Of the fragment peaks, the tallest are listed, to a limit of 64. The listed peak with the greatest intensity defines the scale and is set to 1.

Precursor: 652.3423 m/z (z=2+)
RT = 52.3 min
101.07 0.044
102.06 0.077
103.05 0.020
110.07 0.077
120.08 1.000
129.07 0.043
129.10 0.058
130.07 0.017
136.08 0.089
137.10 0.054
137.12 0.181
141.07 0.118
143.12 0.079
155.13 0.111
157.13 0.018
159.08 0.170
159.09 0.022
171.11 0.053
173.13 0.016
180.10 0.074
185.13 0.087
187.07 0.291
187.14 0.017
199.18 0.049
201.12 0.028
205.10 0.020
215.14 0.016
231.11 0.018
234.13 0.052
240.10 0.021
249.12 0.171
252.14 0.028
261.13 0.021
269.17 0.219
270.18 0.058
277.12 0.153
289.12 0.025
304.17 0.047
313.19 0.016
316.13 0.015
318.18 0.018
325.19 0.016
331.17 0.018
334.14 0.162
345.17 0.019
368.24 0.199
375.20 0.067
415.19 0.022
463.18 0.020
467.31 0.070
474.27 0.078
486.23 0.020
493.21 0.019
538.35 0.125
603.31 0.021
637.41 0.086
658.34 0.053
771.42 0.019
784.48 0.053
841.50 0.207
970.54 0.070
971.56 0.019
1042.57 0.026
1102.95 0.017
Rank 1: GEFEGFVAVVNK(+8.01) (99%)
Elemental formula: C54[13C]6H90N12[15N]2O18
Calculated mass: 1302.6700 Da
Mass error: +0.1 ppm
Bonds covered: 10 of 11
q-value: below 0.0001
Precursor neutral mass: 1302.670 Da
Stretches of unproven order: G1-E2
Annotated peaks: 102.06 -> immonium E, 120.08 -> immonium F, 137.12 -> y1-H2O, 143.12 -> int. VA-CO, 155.13 -> y1, 159.08 -> a2, 171.11 -> int. VA, 187.07 -> b2, 205.10 -> int. GF, 249.12 -> int. EF-CO, 252.14 -> y2-NH3, 269.17 -> y2, 270.18 -> int. VAV, 277.12 -> int. EF, 304.17 -> int. GFV, 313.19 -> int. VVN, 316.13 -> b3-H2O, 318.18 -> int. FVA, 334.14 -> b3, 368.24 -> y3, 375.20 -> int. GFVA, 463.18 -> b4, 467.31 -> y4, 538.35 -> y5, 637.41 -> y6, 784.48 -> y7, 841.50 -> y8, 970.54 -> y9

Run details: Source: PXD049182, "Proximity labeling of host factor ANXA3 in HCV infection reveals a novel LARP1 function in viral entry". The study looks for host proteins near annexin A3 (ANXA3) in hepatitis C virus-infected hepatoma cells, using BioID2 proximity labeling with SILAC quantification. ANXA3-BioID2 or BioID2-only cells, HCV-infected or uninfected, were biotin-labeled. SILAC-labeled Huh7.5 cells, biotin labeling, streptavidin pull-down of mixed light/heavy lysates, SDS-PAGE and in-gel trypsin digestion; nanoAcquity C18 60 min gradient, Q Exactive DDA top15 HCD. Sample conditions: organism: Homo sapiens; hepatitis C virus; strain: Huh7.5; material: cell lysate streptavidin pull-down; extract: biotinylated proteins, streptavidin enrichment, in-gel trypsin digest. Protease for the digest: trypsin. The measurements used Q Exactive as the mass spectrometer and HCD for fragmentation.